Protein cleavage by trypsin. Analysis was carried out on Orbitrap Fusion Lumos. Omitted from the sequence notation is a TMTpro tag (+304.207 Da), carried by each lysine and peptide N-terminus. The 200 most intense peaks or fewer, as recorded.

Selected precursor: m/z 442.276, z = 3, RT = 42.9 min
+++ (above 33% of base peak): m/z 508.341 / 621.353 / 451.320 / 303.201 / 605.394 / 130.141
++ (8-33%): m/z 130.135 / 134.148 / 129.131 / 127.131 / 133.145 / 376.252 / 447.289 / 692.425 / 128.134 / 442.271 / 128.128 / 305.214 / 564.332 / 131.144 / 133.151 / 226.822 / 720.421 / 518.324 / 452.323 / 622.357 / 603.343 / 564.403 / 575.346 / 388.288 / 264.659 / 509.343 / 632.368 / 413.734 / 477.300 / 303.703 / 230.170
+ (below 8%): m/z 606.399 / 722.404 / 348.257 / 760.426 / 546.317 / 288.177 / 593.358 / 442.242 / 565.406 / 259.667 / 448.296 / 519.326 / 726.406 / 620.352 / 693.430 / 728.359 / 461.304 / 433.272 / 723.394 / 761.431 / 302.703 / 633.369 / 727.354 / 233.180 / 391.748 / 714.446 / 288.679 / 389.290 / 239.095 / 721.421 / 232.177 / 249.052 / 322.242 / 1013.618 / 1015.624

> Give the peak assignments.
y2	508.341
b4	621.353
y1	451.320
y3(2+)	303.201
y3	605.394
reporter	130.141
reporter	130.135
reporter	134.148
reporter	129.131
reporter	127.131
reporter	133.145
b1	376.252
a5	692.425
reporter	128.134
parent(3+)	442.271
reporter	128.128
whole tag	305.214
b3	564.332
reporter	131.144
reporter	133.151
b5	720.421
y1+i	452.323
b4+i	622.357
b4-H2O	603.343
y2+i	509.343
b2	477.300
y3(2+)+i	303.703
y3+i	606.399
a1	348.257
b3-H2O	546.317
a4	593.358
a5+i	693.430
b5+i	721.421

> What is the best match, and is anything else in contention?
ATSGVPGK
Confidence: confident, 99%

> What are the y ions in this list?
y1, y2 and y3.